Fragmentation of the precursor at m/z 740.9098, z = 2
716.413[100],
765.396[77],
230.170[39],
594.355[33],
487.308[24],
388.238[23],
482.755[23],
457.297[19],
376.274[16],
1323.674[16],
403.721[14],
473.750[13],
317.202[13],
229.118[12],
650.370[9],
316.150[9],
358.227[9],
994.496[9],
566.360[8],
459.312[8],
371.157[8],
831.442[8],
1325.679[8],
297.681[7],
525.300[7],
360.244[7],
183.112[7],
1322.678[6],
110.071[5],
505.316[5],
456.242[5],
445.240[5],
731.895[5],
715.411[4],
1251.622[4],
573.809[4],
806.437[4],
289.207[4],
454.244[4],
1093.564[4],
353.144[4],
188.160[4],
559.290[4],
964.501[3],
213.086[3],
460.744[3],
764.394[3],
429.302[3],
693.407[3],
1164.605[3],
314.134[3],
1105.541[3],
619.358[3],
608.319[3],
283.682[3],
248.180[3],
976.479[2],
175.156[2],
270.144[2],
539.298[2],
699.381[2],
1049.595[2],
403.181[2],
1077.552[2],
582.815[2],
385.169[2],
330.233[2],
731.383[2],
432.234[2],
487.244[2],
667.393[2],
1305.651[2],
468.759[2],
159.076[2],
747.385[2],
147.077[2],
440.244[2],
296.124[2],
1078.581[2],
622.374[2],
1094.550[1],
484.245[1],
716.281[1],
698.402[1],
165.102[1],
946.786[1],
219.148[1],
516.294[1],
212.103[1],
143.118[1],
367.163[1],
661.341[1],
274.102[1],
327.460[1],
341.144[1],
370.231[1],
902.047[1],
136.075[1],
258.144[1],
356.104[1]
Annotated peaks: 136.08 = imm. Y, 212.10 = internal-PN, 213.09 = internal-DP, 230.17 = whole tag, 289.21 = a1, 317.20 = b1, 341.14 = internal-PNE, 360.24 = a2, 370.23 = b2-18, 376.27 = y1, 388.24 = b2, 459.31 = a3, 487.31 = b3, 505.32 = y2, 573.81 = y8-18^2, 582.82 = y8^2, 619.36 = y3, 622.37 = a4, 650.37 = b4, 698.40 = y4-18, 699.38 = y4-17, 716.41 = y4, 731.90 = prec-18^2, 747.39 = b5-18, 765.40 = b5, 831.44 = y5, 976.48 = b7, 994.50 = y6, 1093.56 = y7, 1105.54 = b8, 1164.61 = y8
Likeliest peptide: (tmt)-SAVYDPNEK(tmt)
P(correct): 0.90
Elemental formula: C60[13C]8H107N13[15N]2O21; Precursor error: +5.1 ppm; Explained intensity: 54%; Bonds covered: 8 of 8; Organism: Gallus gallus; Residues the ladder does not order: none

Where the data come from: The sample was taken from Gallus gallus. The sample: strain: specific-pathogen-free chicken; material: bursa of Fabricius; fraction: 5. The peptides result from digestion with trypsin. Instrument: Q Exactive Plus; fragmentation: HCD.